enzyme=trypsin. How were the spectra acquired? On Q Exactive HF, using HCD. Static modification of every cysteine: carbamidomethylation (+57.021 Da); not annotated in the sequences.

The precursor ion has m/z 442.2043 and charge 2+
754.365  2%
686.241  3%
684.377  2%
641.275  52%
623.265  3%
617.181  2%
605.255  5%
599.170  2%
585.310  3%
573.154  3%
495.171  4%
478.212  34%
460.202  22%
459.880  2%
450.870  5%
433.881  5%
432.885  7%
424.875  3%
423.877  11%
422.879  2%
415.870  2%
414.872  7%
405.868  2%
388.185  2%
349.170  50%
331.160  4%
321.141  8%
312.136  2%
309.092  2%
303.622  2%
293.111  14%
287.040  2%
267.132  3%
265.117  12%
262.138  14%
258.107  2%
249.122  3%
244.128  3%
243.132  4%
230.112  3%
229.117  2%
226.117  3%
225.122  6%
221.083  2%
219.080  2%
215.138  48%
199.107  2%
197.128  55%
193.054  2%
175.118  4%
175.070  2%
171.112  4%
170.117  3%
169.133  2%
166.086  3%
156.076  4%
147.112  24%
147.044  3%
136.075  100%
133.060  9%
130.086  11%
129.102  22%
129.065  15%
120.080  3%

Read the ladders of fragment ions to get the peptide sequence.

Precursor record: m/z 442.2043 | charge 2+ | neutral mass 882.394 Da.

y series read C-terminus first; origin at water plus a proton (19.018):
y1 147.112: +128.094 = K
y2 262.138: +115.026 = D
y3 349.170: +87.032 = S
y4 478.212: +129.042 = E
y5 641.275: +163.063 = Y
y6 754.365: +113.090 = L/I
Step from the final y ion to the whole peptide (MH+): 129.04 = E

The match is the peptide EIYESDK. Its calculated mass is 882.397 Da. The masses do not tell L from I, so that choice is not read from the ladders.

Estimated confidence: very high
Assigned peaks: y1-H2O+ 129.102 | y1-NH3+ 130.086 | Y immonium 136.075 | y1+ 147.112 | a2+ 215.138 | b2-H2O+ 225.122 | b2+ 243.132 | y2-H2O+ 244.128 | y2+ 262.138 | int. YE-CO 265.117 | int. YE 293.111 | y5-H2O++ 312.136 | y5++ 321.141 | y3-H2O+ 331.160 | y3+ 349.170 | b3-H2O+ 388.185 | y4-H2O+ 460.202 | y4+ 478.212 | int. YESD 495.171 | y5-H2O+ 623.265 | y5+ 641.275 | y6+ 754.365